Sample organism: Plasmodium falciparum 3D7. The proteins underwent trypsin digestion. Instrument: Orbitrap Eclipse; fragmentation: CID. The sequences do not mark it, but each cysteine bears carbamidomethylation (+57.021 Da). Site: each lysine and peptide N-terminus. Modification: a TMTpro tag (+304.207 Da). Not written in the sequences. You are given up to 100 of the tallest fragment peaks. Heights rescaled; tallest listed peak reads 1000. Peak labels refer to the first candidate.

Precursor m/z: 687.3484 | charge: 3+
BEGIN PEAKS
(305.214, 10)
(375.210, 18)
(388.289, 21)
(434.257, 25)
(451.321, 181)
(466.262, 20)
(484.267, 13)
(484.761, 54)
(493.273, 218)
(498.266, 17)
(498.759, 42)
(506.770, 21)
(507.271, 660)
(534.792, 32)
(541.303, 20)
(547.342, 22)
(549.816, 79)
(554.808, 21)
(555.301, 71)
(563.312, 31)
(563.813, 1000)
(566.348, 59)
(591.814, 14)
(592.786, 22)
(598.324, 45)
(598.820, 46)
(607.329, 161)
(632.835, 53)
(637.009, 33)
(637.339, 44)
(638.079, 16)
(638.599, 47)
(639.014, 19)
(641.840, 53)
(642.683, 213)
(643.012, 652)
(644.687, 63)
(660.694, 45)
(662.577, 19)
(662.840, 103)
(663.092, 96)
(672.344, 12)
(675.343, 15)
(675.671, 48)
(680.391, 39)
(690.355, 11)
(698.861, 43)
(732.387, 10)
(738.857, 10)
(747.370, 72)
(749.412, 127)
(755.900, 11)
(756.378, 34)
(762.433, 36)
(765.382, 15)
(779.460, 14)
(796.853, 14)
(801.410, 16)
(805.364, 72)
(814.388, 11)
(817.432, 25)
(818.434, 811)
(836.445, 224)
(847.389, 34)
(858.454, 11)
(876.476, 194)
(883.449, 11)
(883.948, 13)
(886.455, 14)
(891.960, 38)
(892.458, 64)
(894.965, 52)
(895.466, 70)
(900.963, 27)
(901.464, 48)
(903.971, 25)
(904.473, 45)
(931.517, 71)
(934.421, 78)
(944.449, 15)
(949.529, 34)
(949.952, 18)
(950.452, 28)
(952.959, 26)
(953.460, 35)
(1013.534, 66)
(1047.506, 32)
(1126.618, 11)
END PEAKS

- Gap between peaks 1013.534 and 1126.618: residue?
  Peak-to-peak difference 113.084; matches leucine or isoleucine (L/I), residue mass 113.084.

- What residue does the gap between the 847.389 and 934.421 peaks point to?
  gap=87.032; residue=serine (S); residue mass=87.032

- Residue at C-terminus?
  The residue is lysine (K).

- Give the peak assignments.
  y1 = 451.321 | y2 = 566.348 | y3 = 680.391 | y4 = 847.389 | y5 = 934.421 | y6 = 1047.506 | y7++ = 592.786 | b1 = 434.257 | b2 = 547.342 | b4 = 762.433 | b5 = 876.476 | b6 = 1013.534 | b6++ = 507.271 | b7 = 1126.618 | b7++ = 563.813 | b8++ = 607.329 | b11++ = 805.364 | y4-H3PO4 = 749.412 | y4-H3PO4++ = 375.210 | y5-H3PO4 = 836.445 | y6-H3PO4 = 949.529 | b6-H2O++ = 498.266 | b6-NH3++ = 498.759 | b7-H2O++ = 554.808 | b7-NH3++ = 555.301 | b8-H2O++ = 598.324 | b8-NH3++ = 598.820 | b9-H3PO4++ = 641.840 | b10-H3PO4++ = 698.861 | b11-H3PO4++ = 756.378 | b11-NH3++ = 796.853 | intact tag = 305.214

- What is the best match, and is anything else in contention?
  EITNNHLSS[Phospho]NDK
Match probability: 99%